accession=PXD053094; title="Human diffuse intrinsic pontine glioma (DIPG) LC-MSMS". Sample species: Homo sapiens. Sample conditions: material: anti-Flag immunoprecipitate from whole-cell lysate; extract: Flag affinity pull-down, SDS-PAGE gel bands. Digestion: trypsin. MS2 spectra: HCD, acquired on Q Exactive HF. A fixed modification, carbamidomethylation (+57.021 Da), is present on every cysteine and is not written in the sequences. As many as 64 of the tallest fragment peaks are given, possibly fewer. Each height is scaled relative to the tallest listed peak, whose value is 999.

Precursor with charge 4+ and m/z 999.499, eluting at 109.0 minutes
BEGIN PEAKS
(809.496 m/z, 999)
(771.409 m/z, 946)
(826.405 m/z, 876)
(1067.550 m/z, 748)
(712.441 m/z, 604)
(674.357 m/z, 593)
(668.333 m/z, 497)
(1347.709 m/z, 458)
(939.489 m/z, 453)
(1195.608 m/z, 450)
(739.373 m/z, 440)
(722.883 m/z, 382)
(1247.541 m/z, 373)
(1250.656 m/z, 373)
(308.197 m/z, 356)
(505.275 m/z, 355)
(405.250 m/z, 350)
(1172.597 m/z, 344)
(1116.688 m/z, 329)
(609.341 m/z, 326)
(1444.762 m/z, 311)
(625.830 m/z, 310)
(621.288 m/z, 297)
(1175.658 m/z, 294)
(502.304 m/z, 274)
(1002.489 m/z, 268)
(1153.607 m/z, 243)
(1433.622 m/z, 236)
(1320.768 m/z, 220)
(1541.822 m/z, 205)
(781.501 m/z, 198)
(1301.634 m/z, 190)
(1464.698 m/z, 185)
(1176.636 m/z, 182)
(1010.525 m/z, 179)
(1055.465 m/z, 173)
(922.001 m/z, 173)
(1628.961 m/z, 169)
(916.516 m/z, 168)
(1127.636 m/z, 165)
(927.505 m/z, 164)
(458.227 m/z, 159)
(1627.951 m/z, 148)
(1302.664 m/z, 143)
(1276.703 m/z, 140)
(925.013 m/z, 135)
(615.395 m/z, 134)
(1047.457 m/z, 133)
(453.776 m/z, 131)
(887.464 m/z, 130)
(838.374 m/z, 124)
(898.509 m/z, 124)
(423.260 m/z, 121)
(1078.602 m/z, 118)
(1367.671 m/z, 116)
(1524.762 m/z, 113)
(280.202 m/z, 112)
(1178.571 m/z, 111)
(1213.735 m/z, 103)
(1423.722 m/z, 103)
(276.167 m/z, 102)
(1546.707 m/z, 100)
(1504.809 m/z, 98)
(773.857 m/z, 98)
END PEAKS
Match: VTEQYPDDVEAWIELAQILEQTDIQGALSAYGTATR - 90%
PTMs: none
Elemental formula: C176H272N44O62
Monoisotopic mass: 3993.9484 Da
Share of listed intensity explained: 32%
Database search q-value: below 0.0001
Protein: RNA polymerase-associated protein CTR9 homolog (CTR9, Q6PD62)
Residues: 404-439
Protein's organism: Homo sapiens
Observed mass: 3993.967 Da
Order not fixed by the main ion series: V1-Q4, P6-V9, E10-A11, E14-Q21, D23-I24, G32-A34, T35-R36
Identified fragments:
BEGIN PEAKS
(809.496 m/z, 999) unassigned
(771.409 m/z, 946) unassigned
(826.405 m/z, 876) y8
(1067.550 m/z, 748) y11
(712.441 m/z, 604) unassigned
(674.357 m/z, 593) unassigned
(668.333 m/z, 497) y6
(1347.709 m/z, 458) unassigned
(939.489 m/z, 453) y9
(1195.608 m/z, 450) y12
(739.373 m/z, 440) y7
(722.883 m/z, 382) unassigned
(1247.541 m/z, 373) b11
(1250.656 m/z, 373) unassigned
(308.197 m/z, 356) unassigned
(505.275 m/z, 355) y5
(405.250 m/z, 350) unassigned
(1172.597 m/z, 344) unassigned
(1116.688 m/z, 329) unassigned
(609.341 m/z, 326) unassigned
(1444.762 m/z, 311) unassigned
(625.830 m/z, 310) unassigned
(621.288 m/z, 297) b5
(1175.658 m/z, 294) unassigned
(502.304 m/z, 274) unassigned
(1002.489 m/z, 268) unassigned
(1153.607 m/z, 243) unassigned
(1433.622 m/z, 236) b12
(1320.768 m/z, 220) unassigned
(1541.822 m/z, 205) unassigned
(781.501 m/z, 198) unassigned
(1301.634 m/z, 190) unassigned
(1464.698 m/z, 185) unassigned
(1176.636 m/z, 182) unassigned
(1010.525 m/z, 179) y10
(1055.465 m/z, 173) unassigned
(922.001 m/z, 173) unassigned
(1628.961 m/z, 169) unassigned
(916.516 m/z, 168) unassigned
(1127.636 m/z, 165) unassigned
(927.505 m/z, 164) unassigned
(458.227 m/z, 159) b4
(1627.951 m/z, 148) unassigned
(1302.664 m/z, 143) unassigned
(1276.703 m/z, 140) unassigned
(925.013 m/z, 135) unassigned
(615.395 m/z, 134) unassigned
(1047.457 m/z, 133) b9
(453.776 m/z, 131) unassigned
(887.464 m/z, 130) unassigned
(838.374 m/z, 124) unassigned
(898.509 m/z, 124) unassigned
(423.260 m/z, 121) unassigned
(1078.602 m/z, 118) unassigned
(1367.671 m/z, 116) unassigned
(1524.762 m/z, 113) y15
(280.202 m/z, 112) unassigned
(1178.571 m/z, 111) y12-17
(1213.735 m/z, 103) unassigned
(1423.722 m/z, 103) y14
(276.167 m/z, 102) y2
(1546.707 m/z, 100) b13
(1504.809 m/z, 98) unassigned
(773.857 m/z, 98) unassigned
END PEAKS